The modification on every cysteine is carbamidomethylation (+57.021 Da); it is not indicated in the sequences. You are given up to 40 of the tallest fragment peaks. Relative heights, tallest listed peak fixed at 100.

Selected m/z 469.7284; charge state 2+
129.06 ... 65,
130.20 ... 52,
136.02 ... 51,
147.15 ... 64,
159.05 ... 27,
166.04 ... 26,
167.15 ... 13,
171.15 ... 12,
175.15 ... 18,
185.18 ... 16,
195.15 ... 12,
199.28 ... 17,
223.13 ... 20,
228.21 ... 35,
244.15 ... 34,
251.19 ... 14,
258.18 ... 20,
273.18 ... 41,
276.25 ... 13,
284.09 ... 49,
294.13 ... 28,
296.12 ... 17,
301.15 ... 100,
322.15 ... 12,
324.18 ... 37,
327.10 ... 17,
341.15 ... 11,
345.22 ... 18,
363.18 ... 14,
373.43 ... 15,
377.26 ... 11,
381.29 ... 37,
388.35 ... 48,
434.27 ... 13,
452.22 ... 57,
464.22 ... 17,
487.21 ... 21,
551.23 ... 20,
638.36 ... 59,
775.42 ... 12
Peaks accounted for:
147.15 y1
294.13 y2
381.29 y3
452.22 y4
638.36 y5
775.42 y6
388.35 y6++
301.15 b2
487.21 b3
129.06 y1-H2O
276.25 y2-H2O
363.18 y3-H2O
434.27 y4-H2O
273.18 a2
159.05 W immonium
Top hit: YHWASFK (confidence 99%)
Error: -2.5 ppm
Bonds covered: 6 of 6
Protein: Phosphatidylserine synthase 1 (PTDSS1, P48651)
Residues: 245-251
Protein's organism: Homo sapiens
Neutral mass: 937.442 Da
Termini: one end was not made by the enzyme
Order not fixed by the main ion series: none

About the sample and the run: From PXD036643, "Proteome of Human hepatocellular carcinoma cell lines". Sample: Homo sapiens. Sample details: run type: fraction series; strain: HCCLM3; material: cultured cells; health: hepatocellular carcinoma; medium: DMEM with 10% fetal bovine serum; extract: whole-cell lysate tryptic peptides, high-pH reversed-phase fractionated; fraction: 5. Protease for the digest: trypsin. Instrument: Q Exactive HF; fragmentation: HCD. Fragments were measured at unit resolution, so match them within 0.5 m/z.